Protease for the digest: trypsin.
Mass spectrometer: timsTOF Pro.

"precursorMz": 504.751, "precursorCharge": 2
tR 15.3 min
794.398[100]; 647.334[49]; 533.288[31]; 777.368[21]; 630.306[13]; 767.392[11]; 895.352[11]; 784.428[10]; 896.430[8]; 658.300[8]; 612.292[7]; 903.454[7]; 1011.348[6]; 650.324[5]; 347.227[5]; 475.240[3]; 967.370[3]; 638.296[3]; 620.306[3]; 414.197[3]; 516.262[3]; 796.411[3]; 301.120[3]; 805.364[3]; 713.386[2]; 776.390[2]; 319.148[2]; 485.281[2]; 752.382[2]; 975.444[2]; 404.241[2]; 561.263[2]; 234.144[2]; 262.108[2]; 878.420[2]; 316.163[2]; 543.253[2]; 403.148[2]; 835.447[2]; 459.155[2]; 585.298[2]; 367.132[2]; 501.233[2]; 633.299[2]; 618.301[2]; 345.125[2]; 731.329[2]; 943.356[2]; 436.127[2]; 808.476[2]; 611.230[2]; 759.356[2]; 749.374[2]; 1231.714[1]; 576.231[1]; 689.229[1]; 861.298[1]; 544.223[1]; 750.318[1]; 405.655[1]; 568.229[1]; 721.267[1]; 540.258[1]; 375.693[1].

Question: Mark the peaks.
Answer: 234.144 -> y2+; 347.227 -> y3+; 533.288 -> y5+; 647.334 -> y6+; 794.398 -> y7+; 516.262 -> y5-NH3+; 630.306 -> y6-NH3+; 776.390 -> y7-H2O+; 777.368 -> y7-NH3+; 414.197 -> internal-NGEL

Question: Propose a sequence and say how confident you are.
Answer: DVFNGELSK
Estimated confidence: 99%

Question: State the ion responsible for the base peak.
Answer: m/z 794.398 is due to y7+, that is, the last 7 residues (FNGELSK), charge 1+.

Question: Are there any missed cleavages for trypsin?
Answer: No site was missed.